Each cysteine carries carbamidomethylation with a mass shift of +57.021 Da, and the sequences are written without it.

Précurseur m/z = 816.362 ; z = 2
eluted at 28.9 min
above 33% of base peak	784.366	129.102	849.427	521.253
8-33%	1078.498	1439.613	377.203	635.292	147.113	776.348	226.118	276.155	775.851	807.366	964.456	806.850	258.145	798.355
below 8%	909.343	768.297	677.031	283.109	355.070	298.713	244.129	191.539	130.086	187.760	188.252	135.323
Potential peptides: {"KDM[+15.9949]YNDTLNGSTEK": 0.99}
Calculated monoisotopic mass: 1630.7145 Da
Explained intensity: 76%
Bonds covered: 9 of 13
Source protein: KH domain-containing RNA-binding protein QKI (QKI, Q96PU8)
Observed mass: 1630.709 Da
Order not fixed by the main ion series: K1-D2, M3-Y4, T7-L8, G10-S11
What each peak is: 129.10 y(1)-H2O+, 130.09 y(1)-NH3+, 147.11 y(1)+, 226.12 b(2)-H2O+, 244.13 b(2)+, 258.15 y(2)-H2O+, 276.16 y(2)+, 377.20 y(3)+, 521.25 y(5)+, 635.29 y(6)+, 784.37 prec-CH4SO++, 807.37 prec-H2O++, 849.43 y(8)+, 964.46 y(9)+, 1078.50 y(10)+

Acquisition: Species: Homo sapiens. The sample was digested using trypsin. Fragmentation mode: HCD.